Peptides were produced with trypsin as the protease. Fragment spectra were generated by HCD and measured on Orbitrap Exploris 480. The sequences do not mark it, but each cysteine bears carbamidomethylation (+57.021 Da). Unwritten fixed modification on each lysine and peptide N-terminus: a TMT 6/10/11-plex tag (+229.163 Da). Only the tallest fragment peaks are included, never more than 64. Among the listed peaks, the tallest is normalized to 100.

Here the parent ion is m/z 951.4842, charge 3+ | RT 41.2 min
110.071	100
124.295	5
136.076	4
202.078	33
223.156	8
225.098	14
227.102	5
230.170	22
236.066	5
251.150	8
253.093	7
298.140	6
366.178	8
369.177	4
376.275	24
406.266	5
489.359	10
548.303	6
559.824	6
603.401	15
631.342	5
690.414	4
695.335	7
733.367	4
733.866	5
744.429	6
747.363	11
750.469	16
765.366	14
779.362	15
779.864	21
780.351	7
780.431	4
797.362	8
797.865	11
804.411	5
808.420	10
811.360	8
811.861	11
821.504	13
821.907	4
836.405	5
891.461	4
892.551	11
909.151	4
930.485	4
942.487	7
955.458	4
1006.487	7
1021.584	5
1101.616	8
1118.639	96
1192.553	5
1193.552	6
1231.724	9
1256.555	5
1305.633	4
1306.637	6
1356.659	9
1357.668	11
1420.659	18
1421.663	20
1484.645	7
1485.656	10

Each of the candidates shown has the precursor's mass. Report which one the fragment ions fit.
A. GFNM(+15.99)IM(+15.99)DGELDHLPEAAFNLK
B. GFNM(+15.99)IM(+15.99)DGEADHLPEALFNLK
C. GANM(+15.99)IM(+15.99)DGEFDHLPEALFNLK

Option A, GFNM(+15.99)IM(+15.99)DGELDHLPEAAFNLK.

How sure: firm
Annotation: 110.071 imm(H) | 223.156 int HL-CO | 225.098 int DH-CO | 227.102 int PE | 230.170 whole tag | 251.150 int HL | 253.093 int DH | 298.140 int PEA | 366.178 int LDH | 369.177 int PEAA | 376.275 y1+ | 406.266 a2+ | 489.359 y2+ | 548.303 b3+ | 559.824 y8++ | 603.401 y3+ | 631.342 b4-CH4SO+ | 695.335 b4+ | 750.469 y4+ | 780.431 a5+ | 808.420 b5+ | 811.360 b12++ | 811.861 b12++ iso1 | 821.504 y5+ | 891.461 b6-CH4SO+ | 892.551 y6+ | 955.458 b6+ | 1006.487 b7-CH4SO+ | 1021.584 y7+ | 1101.616 y8-NH3+ | 1118.639 y8+ | 1192.553 b9-CH4SO+ | 1193.552 b9-CH4SO+ iso1 | 1231.724 y9+ | 1256.555 b9+ | 1305.633 b10-CH4SO+ | 1420.659 b11-CH4SO+ | 1421.663 b11-CH4SO+ iso1 | 1484.645 b11+ | 1485.656 b11+ iso1